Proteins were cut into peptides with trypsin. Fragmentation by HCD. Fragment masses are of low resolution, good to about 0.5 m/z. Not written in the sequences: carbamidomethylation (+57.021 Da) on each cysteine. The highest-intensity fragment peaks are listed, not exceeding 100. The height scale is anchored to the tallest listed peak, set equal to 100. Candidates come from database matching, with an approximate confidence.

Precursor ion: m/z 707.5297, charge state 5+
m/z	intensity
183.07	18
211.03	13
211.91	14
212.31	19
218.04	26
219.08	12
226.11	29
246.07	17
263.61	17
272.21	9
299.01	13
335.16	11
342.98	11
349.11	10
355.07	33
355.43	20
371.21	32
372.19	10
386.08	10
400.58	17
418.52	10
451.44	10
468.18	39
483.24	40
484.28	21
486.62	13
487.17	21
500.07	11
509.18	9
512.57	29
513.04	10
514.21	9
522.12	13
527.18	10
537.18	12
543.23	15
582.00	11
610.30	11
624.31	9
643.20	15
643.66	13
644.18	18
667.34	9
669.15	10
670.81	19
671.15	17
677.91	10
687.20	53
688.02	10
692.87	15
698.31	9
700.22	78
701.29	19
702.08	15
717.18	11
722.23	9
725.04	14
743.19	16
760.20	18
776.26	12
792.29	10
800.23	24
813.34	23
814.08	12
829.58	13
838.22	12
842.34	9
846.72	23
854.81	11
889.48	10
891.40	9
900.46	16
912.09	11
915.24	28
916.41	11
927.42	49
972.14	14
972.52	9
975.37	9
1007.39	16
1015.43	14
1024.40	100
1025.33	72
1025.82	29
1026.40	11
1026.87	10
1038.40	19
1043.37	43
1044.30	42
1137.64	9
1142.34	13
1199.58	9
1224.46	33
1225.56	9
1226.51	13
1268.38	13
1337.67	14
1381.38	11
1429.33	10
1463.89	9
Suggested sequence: HQCTCIDGAVGCIPLCPQELSLPNLGCPNPR
How sure: firm
Formula: C146H237N45O47S5
Monoisotopic mass: 3532.6142 Da
Mass error: -0.6 ppm
Cleavages seen: 19 of 30
Precursor neutral mass: 3532.612 Da
Ion assignments:
272.21  y(2)
386.08  y(3)
400.58  b(6)²⁺
483.24  y(4)
486.62  b(8)²⁺
522.12  b(9)²⁺
527.18  b(4)
643.20  y(5)
669.15  b(5)-H2O
687.20  b(5)
688.02  b(5) iso1
700.22  y(6)
701.29  y(6) iso1
800.23  b(6)
813.34  y(7)
842.34  b(15)²⁺
915.24  b(7)
916.41  b(7) iso1
927.42  y(8)
1007.39  y(9)-NH3
1024.40  y(9)
1025.33  y(9) iso1
1043.37  b(9)
1137.64  y(10)
1142.34  b(10)
1224.46  y(11)
1225.56  y(11) iso1
1337.67  y(12)